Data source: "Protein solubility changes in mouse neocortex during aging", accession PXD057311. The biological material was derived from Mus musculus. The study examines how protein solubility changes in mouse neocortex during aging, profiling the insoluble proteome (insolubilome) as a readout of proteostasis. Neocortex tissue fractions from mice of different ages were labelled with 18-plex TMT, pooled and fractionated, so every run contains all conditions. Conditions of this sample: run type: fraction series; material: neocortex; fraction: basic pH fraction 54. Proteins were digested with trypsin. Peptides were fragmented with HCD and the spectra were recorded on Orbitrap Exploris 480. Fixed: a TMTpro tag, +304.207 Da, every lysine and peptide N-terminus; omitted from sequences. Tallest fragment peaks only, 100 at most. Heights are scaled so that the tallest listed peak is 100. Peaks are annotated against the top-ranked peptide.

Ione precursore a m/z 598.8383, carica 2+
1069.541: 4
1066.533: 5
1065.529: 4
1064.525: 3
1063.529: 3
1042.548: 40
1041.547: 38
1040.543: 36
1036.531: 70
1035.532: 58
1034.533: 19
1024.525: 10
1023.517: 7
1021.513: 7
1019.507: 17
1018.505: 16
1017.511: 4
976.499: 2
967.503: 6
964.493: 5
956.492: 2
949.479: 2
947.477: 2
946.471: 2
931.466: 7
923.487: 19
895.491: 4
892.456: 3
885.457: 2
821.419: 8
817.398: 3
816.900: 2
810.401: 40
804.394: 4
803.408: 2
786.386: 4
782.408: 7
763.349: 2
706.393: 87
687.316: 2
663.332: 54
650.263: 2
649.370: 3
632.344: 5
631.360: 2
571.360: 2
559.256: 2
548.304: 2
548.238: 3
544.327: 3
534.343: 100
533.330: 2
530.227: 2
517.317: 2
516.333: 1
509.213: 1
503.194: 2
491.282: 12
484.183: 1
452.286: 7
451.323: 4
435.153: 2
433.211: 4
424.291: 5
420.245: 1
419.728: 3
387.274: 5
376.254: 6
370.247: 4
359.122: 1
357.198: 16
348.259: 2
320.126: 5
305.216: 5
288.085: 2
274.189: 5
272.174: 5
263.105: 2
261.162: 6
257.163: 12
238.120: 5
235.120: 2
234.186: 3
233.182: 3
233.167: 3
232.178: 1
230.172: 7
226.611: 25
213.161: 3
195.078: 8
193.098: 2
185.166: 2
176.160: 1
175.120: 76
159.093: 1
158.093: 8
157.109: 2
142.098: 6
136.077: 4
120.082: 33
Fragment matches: 120.082 immonium F, 157.109 y1-H2O, 158.093 y1-NH3, 175.120 y1, 185.166 int LV-CO, 213.161 int LV, 233.167 int FL-CO, 257.163 y2-NH3, 261.162 int FL, 263.105 int DF, 274.189 y2, 288.085 int DGD, 305.216 tag ion, 320.126 int GDF, 348.259 a1, 370.247 y3-NH3, 376.254 b1, 387.274 y3, 433.211 int GDFL, 435.153 int DGDF, 491.282 b2, 516.333 y4-H2O, 517.317 y4-NH3, 534.343 y4, 548.304 b3, 631.360 y5-H2O, 632.344 y5-NH3, 649.370 y5, 663.332 b4, 706.393 y6, 782.408 a5, 803.408 y7-H2O, 804.394 y7-NH3, 810.401 b5, 821.419 y7, 895.491 a6, 923.487 b6
Proposed sequence: ADGDFLVR (confidence 0.99)
PTMs: only the fixed ones
Elemental formula: C47[13C]7H86N12[15N]2O16
Monoisotopic mass: 1195.6522 Da
Precursor mass error: +8.2 ppm
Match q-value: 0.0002
Source protein: SHC-transforming protein 2 (Shc2, Q8BMC3)
Protein positions: 494-501
Organism: Mus musculus
Order not shown by the fragments: none